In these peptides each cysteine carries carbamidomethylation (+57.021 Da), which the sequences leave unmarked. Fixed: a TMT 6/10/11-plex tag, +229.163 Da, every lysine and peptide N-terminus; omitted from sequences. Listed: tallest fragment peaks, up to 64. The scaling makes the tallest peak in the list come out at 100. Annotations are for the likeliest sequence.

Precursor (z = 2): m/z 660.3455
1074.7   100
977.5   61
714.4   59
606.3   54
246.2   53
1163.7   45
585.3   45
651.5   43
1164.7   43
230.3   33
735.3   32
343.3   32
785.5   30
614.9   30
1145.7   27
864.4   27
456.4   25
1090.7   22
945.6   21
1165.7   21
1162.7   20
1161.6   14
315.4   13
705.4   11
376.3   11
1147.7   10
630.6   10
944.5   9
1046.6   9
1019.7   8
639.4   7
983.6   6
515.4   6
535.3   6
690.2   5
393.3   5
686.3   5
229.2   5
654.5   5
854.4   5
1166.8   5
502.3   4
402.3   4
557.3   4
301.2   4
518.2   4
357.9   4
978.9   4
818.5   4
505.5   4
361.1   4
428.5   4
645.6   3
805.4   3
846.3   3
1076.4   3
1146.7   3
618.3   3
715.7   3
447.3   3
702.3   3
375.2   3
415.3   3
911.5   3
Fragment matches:
246.2,y(2) +AR
375.2,y(3) +E
535.3,y(4) +C
606.3,y(5) +A
735.3,y(6) +E
864.4,y(7) +E
977.5,y(8) +L
343.3,b(1) +L
456.4,b(2) +L
585.3,b(3) +E
714.4,b(4) +E
785.5,b(5) +A
945.6,b(6) +C
1074.7,b(7) +E
1145.7,b(8) +A
229.2,y(2)-17
518.2,y(4)-17
846.3,y(7)-18
315.4,a(1)
1046.6,a(7)
651.5,precursor-18^2+
1146.7,b(8) isotope
Peptide candidates:
- LLEEACEAR, probability 0.99
Mods: only the fixed ones; Precursor error: +0.8 ppm; Bond coverage: 8 of 8; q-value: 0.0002; Protein: Glycyl-tRNA synthetase 1 (PAPYR_6673, A0ABQ8UH56); Residues: 100-108; Observed mass: 1318.676 Da

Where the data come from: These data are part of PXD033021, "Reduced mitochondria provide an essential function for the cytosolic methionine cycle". Source species: Paratrimastix pyriformis. Sample conditions: material: cells; tmt channels: differential centrifugation subcellular fractions (LOPIT). The proteins had been digested by trypsin. For these measurements the instrument was Orbitrap Fusion and fragmentation was done by CID. Low-resolution MS/MS; allow 0.5 m/z on fragment masses.